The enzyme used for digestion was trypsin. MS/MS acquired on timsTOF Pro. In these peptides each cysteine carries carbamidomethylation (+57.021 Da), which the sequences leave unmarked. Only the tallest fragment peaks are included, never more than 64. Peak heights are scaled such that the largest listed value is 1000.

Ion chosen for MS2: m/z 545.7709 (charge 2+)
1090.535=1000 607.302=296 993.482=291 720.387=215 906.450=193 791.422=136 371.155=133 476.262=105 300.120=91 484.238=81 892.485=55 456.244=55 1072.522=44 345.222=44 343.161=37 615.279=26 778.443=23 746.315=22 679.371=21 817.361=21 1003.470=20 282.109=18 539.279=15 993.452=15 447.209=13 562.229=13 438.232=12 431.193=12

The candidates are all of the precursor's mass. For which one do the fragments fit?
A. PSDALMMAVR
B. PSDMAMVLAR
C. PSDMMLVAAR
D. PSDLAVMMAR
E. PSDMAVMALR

Best fit: A

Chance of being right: 99%
Fragment assignments: 345.222 -> y3; 476.262 -> y4; 607.302 -> y5; 720.387 -> y6; 791.422 -> y7; 906.450 -> y8; 993.482 -> y9; 300.120 -> b3; 371.155 -> b4; 484.238 -> b5; 615.279 -> b6; 746.315 -> b7; 817.361 -> b8; 282.109 -> b3-H2O; 343.161 -> a4; 456.244 -> a5; 1090.535 -> parent; 431.193 -> internal-DALM; 447.209 -> internal-ALMM